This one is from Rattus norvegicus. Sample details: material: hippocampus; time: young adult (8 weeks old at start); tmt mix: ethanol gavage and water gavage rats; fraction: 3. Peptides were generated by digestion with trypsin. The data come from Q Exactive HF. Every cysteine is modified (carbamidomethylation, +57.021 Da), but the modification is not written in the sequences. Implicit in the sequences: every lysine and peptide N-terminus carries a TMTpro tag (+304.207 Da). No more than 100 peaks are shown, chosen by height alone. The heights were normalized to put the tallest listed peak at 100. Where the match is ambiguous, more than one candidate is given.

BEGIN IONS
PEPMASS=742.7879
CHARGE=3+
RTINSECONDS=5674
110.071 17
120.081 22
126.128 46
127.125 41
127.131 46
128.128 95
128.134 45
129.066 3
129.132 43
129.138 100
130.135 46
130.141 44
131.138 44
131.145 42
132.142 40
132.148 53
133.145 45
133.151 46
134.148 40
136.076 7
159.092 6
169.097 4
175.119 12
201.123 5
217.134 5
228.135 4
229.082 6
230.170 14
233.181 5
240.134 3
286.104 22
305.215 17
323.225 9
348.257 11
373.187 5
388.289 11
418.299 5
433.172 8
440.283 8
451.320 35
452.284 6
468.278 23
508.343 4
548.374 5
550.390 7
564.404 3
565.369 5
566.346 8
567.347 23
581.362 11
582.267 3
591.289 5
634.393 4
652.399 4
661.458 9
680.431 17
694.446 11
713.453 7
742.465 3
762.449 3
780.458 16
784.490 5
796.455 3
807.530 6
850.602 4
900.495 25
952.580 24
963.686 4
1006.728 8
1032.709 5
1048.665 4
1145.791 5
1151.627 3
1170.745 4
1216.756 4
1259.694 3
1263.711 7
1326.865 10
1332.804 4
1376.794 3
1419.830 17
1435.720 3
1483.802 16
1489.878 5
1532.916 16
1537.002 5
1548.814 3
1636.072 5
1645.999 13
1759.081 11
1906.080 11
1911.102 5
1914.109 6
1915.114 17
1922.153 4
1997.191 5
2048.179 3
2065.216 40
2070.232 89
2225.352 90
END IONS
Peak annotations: 175.12 [y1] | 591.29 [y4] | 900.50 [y7] | 1332.80 [y8] | 1419.83 [y9] | 1532.92 [y10] | 1646.00 [y11] | 1759.08 [y12] | 468.28 [b1] | 581.36 [b2] | 694.45 [b3] | 807.53 [b4] | 1326.87 [b6] | 1537.00 [b8] | 1636.07 [b9] | 440.28 [a1] | 136.08 [Y immonium] | 159.09 [W immonium] | 305.22 [tag ion] | 126.13 [tag reporter] | 127.13 [tag reporter] | 127.13 [tag reporter] | 128.13 [tag reporter] | 128.13 [tag reporter] | 129.13 [tag reporter] | 129.14 [tag reporter] | 130.14 [tag reporter] | 130.14 [tag reporter] | 131.14 [tag reporter] | 131.15 [tag reporter] | 132.14 [tag reporter] | 132.15 [tag reporter] | 133.15 [tag reporter] | 133.15 [tag reporter] | 134.15 [tag reporter]
What it could be:
#1 YILISKPLVWTER | 0.99
Formula: C94[13C]14H174N20[15N]4O25
Calculated mass: 2225.3433 Da
Share of listed intensity explained: 59%
Bond coverage: 9 of 12
Observed mass: 2225.342 Da
Stretches of unproven order: P7-L8, W10-E12